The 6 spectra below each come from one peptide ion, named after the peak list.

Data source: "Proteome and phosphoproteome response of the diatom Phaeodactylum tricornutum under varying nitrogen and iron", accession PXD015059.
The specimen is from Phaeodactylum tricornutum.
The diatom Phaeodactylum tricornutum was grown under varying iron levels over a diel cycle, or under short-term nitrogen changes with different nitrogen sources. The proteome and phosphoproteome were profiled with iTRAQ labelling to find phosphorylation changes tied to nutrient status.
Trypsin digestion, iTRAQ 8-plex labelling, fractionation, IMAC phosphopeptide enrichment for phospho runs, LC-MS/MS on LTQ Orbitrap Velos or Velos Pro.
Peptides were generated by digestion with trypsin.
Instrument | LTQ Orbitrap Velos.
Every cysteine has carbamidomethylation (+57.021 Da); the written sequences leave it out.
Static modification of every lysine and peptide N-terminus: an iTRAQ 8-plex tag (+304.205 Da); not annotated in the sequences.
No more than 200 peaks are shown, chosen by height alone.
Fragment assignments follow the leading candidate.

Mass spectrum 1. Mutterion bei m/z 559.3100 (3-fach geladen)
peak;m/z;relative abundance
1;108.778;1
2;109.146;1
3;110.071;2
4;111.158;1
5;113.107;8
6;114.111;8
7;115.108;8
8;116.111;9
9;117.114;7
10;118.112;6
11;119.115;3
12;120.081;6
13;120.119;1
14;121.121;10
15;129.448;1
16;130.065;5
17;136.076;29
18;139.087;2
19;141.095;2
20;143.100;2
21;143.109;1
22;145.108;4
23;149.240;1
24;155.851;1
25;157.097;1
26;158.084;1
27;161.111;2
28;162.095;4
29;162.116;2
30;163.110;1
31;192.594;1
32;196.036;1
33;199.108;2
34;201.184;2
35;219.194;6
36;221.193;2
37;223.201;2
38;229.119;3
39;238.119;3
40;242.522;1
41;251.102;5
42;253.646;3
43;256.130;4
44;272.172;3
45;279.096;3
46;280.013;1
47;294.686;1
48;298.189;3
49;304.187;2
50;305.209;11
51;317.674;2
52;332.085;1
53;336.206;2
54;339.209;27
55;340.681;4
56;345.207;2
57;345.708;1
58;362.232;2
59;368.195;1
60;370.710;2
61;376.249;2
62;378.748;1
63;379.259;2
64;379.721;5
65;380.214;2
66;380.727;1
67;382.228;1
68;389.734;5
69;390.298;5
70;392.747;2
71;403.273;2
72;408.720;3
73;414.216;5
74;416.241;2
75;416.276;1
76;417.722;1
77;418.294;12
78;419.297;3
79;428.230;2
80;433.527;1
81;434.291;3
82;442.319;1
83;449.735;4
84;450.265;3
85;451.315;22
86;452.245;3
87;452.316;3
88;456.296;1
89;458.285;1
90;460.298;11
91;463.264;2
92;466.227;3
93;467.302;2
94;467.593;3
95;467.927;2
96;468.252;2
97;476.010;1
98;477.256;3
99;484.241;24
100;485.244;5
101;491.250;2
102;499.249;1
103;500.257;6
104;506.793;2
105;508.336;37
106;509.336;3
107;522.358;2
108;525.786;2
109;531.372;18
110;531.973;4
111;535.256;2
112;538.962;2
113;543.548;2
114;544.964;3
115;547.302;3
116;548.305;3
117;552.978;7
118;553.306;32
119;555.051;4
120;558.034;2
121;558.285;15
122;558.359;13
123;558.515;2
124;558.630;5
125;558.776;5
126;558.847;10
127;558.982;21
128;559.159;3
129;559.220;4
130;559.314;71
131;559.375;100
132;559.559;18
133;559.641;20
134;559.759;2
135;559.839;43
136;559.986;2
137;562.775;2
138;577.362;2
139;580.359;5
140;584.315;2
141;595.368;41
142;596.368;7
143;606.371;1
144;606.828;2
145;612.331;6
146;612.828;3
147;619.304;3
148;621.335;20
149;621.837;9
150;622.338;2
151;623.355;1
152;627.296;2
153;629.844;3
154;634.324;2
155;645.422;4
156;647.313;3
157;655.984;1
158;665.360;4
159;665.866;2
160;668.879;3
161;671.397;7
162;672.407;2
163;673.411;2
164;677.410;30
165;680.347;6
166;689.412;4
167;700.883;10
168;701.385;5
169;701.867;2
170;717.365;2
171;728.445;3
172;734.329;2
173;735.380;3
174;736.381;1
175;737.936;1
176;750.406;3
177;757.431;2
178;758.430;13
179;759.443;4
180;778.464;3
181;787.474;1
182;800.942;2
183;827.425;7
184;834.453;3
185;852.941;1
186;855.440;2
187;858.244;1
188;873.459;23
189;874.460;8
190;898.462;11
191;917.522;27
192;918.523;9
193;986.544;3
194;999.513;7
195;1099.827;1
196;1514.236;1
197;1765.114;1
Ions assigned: 113.107 (tag reporter), 114.111 (tag reporter), 115.108 (tag reporter), 116.111 (tag reporter), 117.114 (tag reporter), 118.112 (tag reporter), 119.115 (tag reporter), 120.119 (tag reporter), 121.121 (tag reporter), 305.209 (whole tag), 339.209 (y3^2+), 389.734 (y4^2+), 416.241 (y5-H2O^2+), 434.291 (y1-NH3), 451.315 (y1), 452.245 (b1), 452.316 (y1 iso1), 547.302 (y7-H2O^2+), 553.306 (precursor-H2O^3+), 580.359 (y2), 677.410 (y3), 680.347 (b3), 778.464 (y4), 827.425 (b4), 898.462 (b5), 999.513 (b6)
First choice: M(+15.99)LDFATPEK
Chance of being right: 99%
Close rivals: none
Chemical formula: C61[13C]14H122N16[15N]2O22S; Theoretical neutral mass: 1674.9112 Da; Mass error: -1.8 ppm; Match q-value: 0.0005; Order not fixed by the main ion series: L2-D3

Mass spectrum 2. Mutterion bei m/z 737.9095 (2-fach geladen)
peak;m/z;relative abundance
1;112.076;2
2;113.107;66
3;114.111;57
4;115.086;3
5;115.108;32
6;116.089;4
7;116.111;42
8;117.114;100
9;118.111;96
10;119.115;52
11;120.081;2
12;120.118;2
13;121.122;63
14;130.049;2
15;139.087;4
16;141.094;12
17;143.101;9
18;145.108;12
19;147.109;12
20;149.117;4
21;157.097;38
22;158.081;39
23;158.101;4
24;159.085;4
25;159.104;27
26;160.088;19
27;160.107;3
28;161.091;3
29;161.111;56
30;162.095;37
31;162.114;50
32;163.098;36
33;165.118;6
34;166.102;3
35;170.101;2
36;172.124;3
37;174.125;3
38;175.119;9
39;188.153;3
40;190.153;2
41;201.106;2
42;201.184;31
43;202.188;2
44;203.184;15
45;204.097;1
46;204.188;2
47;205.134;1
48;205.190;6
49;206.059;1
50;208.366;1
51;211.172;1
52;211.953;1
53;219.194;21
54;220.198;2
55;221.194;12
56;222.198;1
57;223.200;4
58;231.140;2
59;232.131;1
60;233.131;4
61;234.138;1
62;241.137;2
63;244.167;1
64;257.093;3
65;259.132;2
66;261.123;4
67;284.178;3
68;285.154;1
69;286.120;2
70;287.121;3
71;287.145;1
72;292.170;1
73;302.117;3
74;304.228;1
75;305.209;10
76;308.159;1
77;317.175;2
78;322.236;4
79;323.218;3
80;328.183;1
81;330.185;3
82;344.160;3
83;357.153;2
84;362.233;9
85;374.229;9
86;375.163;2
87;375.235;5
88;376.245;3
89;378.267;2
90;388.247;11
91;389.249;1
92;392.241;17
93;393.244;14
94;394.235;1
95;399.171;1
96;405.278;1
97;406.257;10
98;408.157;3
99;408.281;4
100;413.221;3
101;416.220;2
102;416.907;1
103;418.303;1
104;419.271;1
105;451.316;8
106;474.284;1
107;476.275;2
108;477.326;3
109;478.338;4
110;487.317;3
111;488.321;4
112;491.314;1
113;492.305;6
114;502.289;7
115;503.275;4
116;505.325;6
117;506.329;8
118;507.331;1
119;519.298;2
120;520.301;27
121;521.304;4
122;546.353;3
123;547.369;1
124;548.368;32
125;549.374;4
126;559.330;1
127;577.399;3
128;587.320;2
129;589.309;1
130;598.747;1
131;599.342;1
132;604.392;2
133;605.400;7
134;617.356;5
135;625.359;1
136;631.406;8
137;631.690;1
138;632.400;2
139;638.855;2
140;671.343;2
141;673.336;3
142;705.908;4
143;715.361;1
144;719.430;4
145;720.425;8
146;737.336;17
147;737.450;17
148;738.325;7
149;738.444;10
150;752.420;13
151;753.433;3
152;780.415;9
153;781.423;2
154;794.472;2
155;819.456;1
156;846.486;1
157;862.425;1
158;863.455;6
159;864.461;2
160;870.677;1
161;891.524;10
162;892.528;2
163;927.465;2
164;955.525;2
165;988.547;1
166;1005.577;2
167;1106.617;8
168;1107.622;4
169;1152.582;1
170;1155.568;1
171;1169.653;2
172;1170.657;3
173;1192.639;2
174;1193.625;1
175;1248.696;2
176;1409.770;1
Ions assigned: 113.107 (tag reporter), 114.111 (tag reporter), 115.108 (tag reporter), 116.111 (tag reporter), 117.114 (tag reporter), 118.111 (tag reporter), 119.115 (tag reporter), 120.118 (tag reporter), 121.122 (tag reporter), 305.209 (whole tag), 378.267 (a1), 406.257 (b1), 451.316 (y1), 492.305 (a2), 502.289 (b2-H2O), 503.275 (b2-NH3), 520.301 (b2), 521.304 (b2 iso1), 548.368 (y2), 549.374 (y2 iso1), 599.342 (b3-H2O), 617.356 (b3), 631.406 (y3-CH4SO), 705.908 (precursor-CH4SO^2+), 752.420 (a4), 780.415 (b4), 781.423 (b4 iso1), 794.472 (y4-CH4SO), 863.455 (b5-CH4SO), 864.461 (b5-CH4SO iso1), 891.524 (y5-CH4SO), 892.528 (y5-CH4SO iso1), 927.465 (b5), 955.525 (y5)
First choice: TNPYM(+15.99)PK
Chance of being right: 99%
Close rivals: none
Chemical formula: C52[13C]14H107N15[15N]2O18S; Theoretical neutral mass: 1473.8111 Da; Mass error: -4.5 ppm; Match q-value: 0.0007; Order not fixed by the main ion series: none

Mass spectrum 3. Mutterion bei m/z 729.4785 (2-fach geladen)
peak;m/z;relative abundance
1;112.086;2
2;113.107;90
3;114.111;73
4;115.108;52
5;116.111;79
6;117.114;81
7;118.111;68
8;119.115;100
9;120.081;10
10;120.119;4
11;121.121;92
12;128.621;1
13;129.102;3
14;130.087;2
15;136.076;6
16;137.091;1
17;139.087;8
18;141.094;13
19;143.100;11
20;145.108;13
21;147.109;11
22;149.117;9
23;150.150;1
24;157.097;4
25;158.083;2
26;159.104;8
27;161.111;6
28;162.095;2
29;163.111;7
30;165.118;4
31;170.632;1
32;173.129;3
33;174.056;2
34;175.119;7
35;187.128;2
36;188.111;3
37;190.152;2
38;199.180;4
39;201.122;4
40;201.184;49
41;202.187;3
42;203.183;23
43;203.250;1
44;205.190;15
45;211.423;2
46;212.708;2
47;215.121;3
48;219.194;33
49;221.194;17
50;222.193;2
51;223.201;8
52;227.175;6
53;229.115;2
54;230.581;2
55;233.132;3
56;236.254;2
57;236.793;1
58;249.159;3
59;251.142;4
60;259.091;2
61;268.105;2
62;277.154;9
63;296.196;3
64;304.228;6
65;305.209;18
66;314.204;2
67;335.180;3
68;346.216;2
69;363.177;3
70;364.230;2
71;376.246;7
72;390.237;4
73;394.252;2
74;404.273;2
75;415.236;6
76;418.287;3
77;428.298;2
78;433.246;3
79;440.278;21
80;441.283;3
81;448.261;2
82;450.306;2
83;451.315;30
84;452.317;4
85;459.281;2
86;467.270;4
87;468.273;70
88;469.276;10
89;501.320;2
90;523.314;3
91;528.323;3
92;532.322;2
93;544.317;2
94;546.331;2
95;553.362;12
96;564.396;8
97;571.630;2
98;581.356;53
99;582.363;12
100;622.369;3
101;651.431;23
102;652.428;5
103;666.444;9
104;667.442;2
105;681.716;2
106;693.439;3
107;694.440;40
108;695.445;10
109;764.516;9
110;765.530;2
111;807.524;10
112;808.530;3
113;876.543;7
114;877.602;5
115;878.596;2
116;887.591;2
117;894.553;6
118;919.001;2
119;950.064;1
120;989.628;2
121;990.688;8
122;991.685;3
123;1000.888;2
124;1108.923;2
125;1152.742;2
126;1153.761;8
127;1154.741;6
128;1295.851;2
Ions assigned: 113.107 (tag reporter), 114.111 (tag reporter), 115.108 (tag reporter), 116.111 (tag reporter), 117.114 (tag reporter), 118.111 (tag reporter), 119.115 (tag reporter), 120.119 (tag reporter), 121.121 (tag reporter), 136.076 (imm. Y), 173.129 (int. IS-CO), 199.180 (int. LL-CO), 201.122 (int. IS), 227.175 (int. LL), 296.196 (int. LIS-H2O), 305.209 (whole tag), 314.204 (int. LIS), 440.278 (a1), 441.283 (a1 iso1), 451.315 (y1), 452.317 (y1 iso1), 468.273 (b1), 469.276 (b1 iso1), 553.362 (a2), 564.396 (y2), 581.356 (b2), 582.363 (b2 iso1), 651.431 (y3), 666.444 (a3), 667.442 (a3 iso1), 694.440 (b3), 695.445 (b3 iso1), 764.516 (y4), 807.524 (b4), 808.530 (b4 iso1), 876.543 (b5-H2O), 877.602 (y5), 894.553 (b5), 989.628 (b6-H2O), 990.688 (y6), 991.685 (y6 iso1)
First choice: YLLISLK
Chance of being right: 99%
Close rivals: none
Chemical formula: C56[13C]14H120N14[15N]2O16; Theoretical neutral mass: 1456.9479 Da; Mass error: -3.7 ppm; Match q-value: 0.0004; Order not fixed by the main ion series: none

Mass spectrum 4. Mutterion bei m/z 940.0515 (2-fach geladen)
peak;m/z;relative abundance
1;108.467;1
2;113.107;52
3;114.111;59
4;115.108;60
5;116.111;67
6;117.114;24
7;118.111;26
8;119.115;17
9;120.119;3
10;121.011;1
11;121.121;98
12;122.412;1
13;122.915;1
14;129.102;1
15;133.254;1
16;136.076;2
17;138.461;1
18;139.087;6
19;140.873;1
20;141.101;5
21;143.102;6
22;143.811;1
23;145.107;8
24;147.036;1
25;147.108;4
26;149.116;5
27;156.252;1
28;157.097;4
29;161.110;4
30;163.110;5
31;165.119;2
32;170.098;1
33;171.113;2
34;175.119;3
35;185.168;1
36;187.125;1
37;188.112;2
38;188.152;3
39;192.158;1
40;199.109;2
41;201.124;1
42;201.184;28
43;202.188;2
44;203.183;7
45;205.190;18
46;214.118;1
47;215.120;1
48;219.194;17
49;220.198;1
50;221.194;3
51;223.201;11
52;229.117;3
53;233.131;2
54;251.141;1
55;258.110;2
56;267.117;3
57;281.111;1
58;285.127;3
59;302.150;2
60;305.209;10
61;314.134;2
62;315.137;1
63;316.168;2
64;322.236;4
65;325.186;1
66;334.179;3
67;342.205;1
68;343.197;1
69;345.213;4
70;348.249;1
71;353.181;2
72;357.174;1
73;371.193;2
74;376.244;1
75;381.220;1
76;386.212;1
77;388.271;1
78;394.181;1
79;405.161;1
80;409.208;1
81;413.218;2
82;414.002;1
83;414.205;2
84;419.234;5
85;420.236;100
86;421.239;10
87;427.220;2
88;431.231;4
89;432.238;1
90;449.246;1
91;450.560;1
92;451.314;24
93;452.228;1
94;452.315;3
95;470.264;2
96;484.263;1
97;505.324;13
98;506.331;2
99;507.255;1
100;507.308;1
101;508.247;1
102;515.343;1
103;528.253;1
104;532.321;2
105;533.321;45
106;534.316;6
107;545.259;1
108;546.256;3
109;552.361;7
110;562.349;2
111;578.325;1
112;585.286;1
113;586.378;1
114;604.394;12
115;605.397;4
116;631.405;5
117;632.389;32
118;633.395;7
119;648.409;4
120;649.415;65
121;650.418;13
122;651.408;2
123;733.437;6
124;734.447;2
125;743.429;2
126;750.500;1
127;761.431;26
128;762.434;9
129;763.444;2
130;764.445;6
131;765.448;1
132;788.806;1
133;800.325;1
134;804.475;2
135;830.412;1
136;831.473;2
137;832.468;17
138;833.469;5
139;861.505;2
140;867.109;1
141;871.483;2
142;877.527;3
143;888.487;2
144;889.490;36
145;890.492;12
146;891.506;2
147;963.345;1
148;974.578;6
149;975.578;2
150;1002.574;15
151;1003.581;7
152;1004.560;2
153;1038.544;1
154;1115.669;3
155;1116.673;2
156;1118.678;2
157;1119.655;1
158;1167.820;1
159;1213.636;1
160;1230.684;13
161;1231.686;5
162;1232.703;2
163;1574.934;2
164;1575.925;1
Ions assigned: 113.107 (tag reporter), 114.111 (tag reporter), 115.108 (tag reporter), 116.111 (tag reporter), 117.114 (tag reporter), 118.111 (tag reporter), 119.115 (tag reporter), 120.119 (tag reporter), 121.121 (tag reporter), 171.113 (int. GI), 199.109 (int. PT), 201.124 (int. VE-CO), 229.117 (int. VE), 305.209 (whole tag), 314.134 (int. DPT), 357.174 (int. VEAG), 371.193 (int. EAGI), 420.236 (b1), 421.239 (b1 iso1), 427.220 (int. IDPT), 451.314 (y1), 452.315 (y1 iso1), 505.324 (a2), 506.331 (a2 iso1), 533.321 (b2), 552.361 (y2), 604.394 (a3), 605.397 (a3 iso1), 631.405 (y3-H2O), 632.389 (b3), 633.395 (b3 iso1), 649.415 (y3), 650.418 (y3 iso1), 733.437 (a4), 734.447 (a4 iso1), 761.431 (b4), 762.434 (b4 iso1), 763.444 (b4 iso2), 764.445 (y4), 765.448 (y4 iso1), 804.475 (a5), 832.468 (b5), 833.469 (b5 iso1), 871.483 (b6-H2O), 877.527 (y5), 889.490 (b6), 890.492 (b6 iso1), 974.578 (a7), 975.578 (a7 iso1), 1002.574 (b7), 1003.581 (b7 iso1), 1230.684 (b9), 1231.686 (b9 iso1)
First choice: DLVEAGIIDPTK
Chance of being right: 99%
Close rivals: none
Chemical formula: C70[13C]14H143N19[15N]2O26; Theoretical neutral mass: 1878.0924 Da; Mass error: -2.1 ppm; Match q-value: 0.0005; Order not fixed by the main ion series: none

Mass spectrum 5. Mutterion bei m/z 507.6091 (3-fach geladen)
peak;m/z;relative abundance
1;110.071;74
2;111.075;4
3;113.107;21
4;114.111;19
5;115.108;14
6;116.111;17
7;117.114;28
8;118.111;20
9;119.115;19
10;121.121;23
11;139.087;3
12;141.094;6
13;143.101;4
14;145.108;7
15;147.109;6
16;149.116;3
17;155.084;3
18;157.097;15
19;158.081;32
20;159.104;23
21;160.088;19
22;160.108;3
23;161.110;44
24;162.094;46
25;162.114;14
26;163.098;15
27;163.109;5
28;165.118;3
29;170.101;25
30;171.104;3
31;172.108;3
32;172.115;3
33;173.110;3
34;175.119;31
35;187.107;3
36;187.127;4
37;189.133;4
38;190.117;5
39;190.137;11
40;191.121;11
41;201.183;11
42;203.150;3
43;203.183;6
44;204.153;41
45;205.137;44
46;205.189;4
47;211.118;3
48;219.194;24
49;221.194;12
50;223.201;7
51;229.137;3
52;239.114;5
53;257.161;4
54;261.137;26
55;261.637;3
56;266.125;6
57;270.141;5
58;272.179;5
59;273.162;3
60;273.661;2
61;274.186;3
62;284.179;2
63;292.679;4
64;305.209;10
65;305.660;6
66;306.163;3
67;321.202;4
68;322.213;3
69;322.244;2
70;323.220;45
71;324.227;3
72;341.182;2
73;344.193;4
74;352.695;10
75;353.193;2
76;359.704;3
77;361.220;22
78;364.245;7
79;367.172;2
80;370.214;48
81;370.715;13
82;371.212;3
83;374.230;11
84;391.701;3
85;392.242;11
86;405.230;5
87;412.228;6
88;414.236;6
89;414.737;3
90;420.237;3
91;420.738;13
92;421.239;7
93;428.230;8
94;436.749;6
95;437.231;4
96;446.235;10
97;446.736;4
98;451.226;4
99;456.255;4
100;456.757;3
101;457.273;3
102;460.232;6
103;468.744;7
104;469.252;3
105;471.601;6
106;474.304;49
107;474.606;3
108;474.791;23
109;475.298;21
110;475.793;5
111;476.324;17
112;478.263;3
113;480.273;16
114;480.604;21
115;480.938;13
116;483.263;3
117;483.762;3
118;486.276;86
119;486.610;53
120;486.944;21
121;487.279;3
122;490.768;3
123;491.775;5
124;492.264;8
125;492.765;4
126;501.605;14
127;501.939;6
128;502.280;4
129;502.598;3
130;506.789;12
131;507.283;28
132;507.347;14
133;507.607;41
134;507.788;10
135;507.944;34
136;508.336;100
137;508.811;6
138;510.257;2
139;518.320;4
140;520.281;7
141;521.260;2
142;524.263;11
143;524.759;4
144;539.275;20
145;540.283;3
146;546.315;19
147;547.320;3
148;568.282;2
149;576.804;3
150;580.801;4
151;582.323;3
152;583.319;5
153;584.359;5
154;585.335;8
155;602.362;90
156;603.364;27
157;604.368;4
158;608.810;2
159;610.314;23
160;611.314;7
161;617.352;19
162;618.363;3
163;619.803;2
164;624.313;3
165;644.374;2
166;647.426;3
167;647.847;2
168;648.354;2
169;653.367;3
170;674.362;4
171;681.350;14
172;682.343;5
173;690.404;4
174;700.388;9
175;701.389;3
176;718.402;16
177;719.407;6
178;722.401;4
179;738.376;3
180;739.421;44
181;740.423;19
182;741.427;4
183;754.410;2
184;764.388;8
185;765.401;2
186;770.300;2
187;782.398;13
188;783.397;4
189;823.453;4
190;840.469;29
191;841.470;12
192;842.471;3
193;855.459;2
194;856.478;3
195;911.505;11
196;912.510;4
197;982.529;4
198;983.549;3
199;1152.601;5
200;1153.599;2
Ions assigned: 110.071 (imm. H), 111.075 (imm. H iso1), 113.107 (tag reporter), 114.111 (tag reporter), 115.108 (tag reporter), 116.111 (tag reporter), 117.114 (tag reporter), 118.111 (tag reporter), 119.115 (tag reporter), 121.121 (tag reporter), 175.119 (y1), 187.107 (int. SV), 211.118 (int. TH-CO), 239.114 (int. TH), 257.161 (y2-NH3), 266.125 (int. HQ), 274.186 (y2), 292.679 (y5-H2O^2+), 344.193 (y3-NH3), 361.220 (y3), 364.245 (a1), 367.172 (int. THQ), 370.214 (y6^2+), 370.715 (y6^2+ iso1), 392.242 (b1), 412.228 (y7-NH3^2+), 420.738 (y7^2+), 421.239 (y7^2+ iso1), 451.226 (b6-H2O^2+), 456.255 (y8^2+), 456.757 (y8^2+ iso1), 457.273 (y4-NH3), 460.232 (b6^2+), 474.304 (y4), 483.263 (y9-NH3^2+), 483.762 (y9-NH3^2+ iso1), 486.276 (precursor-CH4SO^3+), 486.610 (precursor-CH4SO^3+ iso1), 486.944 (precursor-CH4SO^3+ iso2), 487.279 (precursor-CH4SO^3+ iso3), 491.775 (y9^2+), 501.605 (precursor-H2O^3+), 501.939 (precursor-H2O^3+ iso1), 507.607 (precursor^3+), 507.944 (precursor^3+ iso1), 524.263 (b7^2+), 539.275 (b2), 540.283 (b2 iso1), 546.315 (b3-CH4SO), 547.320 (b3-CH4SO iso1), 580.801 (b8^2+), 582.323 (a3), 584.359 (y5-H2O), 585.335 (y5-NH3), 602.362 (y5), 603.364 (y5 iso1), 604.368 (y5 iso2), 610.314 (b3), 611.314 (b3 iso1), 617.352 (b4-CH4SO), 624.313 (b9^2+), 681.350 (b4), 718.402 (b5-CH4SO), 719.407 (b5-CH4SO iso1), 722.401 (y6-NH3), 739.421 (y6), 740.423 (y6 iso1), 741.427 (y6 iso2), 754.410 (a5), 764.388 (b5-H2O), 782.398 (b5), 783.397 (b5 iso1), 823.453 (y7-NH3), 840.469 (y7), 841.470 (y7 iso1), 842.471 (y7 iso2), 855.459 (b6-CH4SO), 911.505 (y8), 912.510 (y8 iso1), 982.529 (y9)
First choice: SM(+15.99)AATHQISVR
Chance of being right: 99%
Close rivals: none
Chemical formula: C56[13C]7H109N20[15N]O20S; Theoretical neutral mass: 1519.8084 Da; Mass error: -1.9 ppm; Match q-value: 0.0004; Order not fixed by the main ion series: none

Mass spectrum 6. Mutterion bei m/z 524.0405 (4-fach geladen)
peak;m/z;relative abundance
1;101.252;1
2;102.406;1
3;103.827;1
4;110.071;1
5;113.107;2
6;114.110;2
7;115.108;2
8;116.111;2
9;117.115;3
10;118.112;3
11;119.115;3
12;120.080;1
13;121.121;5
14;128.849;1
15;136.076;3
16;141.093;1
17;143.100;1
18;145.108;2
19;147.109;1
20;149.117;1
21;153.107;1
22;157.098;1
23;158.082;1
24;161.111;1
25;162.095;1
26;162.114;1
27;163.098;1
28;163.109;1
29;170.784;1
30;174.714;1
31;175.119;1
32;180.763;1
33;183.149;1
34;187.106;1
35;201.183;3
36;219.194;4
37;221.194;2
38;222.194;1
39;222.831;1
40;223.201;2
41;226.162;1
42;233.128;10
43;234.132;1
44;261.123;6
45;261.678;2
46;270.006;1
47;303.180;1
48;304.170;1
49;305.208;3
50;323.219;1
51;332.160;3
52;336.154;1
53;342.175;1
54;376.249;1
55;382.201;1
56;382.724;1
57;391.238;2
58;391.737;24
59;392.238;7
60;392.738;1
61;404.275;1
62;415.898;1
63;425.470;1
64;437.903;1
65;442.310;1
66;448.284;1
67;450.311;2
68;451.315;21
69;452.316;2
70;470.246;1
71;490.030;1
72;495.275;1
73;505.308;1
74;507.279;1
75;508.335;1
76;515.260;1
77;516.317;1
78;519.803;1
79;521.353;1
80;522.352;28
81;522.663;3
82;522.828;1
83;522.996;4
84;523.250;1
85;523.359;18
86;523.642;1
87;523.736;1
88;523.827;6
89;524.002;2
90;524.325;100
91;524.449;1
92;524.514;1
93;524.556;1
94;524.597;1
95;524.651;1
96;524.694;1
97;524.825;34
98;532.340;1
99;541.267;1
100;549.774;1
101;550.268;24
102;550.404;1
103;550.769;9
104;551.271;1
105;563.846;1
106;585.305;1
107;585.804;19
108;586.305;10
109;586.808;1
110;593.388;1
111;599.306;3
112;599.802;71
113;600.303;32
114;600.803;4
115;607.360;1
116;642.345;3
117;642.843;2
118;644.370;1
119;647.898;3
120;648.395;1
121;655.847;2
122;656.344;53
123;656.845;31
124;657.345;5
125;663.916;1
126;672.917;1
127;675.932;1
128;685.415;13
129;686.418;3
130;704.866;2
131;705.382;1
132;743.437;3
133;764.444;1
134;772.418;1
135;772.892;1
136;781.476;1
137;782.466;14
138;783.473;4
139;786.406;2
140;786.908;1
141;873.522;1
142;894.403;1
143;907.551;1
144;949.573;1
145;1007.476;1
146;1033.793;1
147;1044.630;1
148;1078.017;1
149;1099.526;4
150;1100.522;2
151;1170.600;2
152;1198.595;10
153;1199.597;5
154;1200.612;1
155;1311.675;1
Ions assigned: 113.107 (tag reporter), 114.110 (tag reporter), 115.108 (tag reporter), 116.111 (tag reporter), 117.115 (tag reporter), 118.112 (tag reporter), 119.115 (tag reporter), 121.121 (tag reporter), 136.076 (imm. Y), 157.098 (int. GV), 226.162 (y1^2+), 233.128 (int. PY-CO), 234.132 (int. PY-CO iso1), 261.123 (int. PY), 261.678 (y2^2+), 332.160 (int. PYA), 391.737 (y4^2+), 392.238 (y4^2+ iso1), 392.738 (y4^2+ iso2), 448.284 (y5^2+), 451.315 (y1), 452.316 (y1 iso1), 522.352 (y2), 541.267 (b7-H2O^2+), 550.268 (b7^2+), 550.769 (b7^2+ iso1), 551.271 (b7^2+ iso2), 599.802 (b8^2+), 600.303 (b8^2+ iso1), 600.803 (b8^2+ iso2), 656.344 (b9^2+), 656.845 (b9^2+ iso1), 657.345 (b9^2+ iso2), 685.415 (y3), 686.418 (y3 iso1), 704.866 (b10^2+), 782.466 (y4), 783.473 (y4 iso1), 786.406 (b11^2+), 786.908 (b11^2+ iso1), 1099.526 (b7), 1100.522 (b7 iso1), 1170.600 (a8), 1198.595 (b8), 1199.597 (b8 iso1), 1311.675 (b9)
First choice: SDRYESGVIPYAK
Chance of being right: 99%
Close rivals: none
Chemical formula: C80[13C]14H149N23[15N]2O28; Theoretical neutral mass: 2092.1414 Da; Mass error: -4.1 ppm; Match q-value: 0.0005; Order not fixed by the main ion series: S1-G7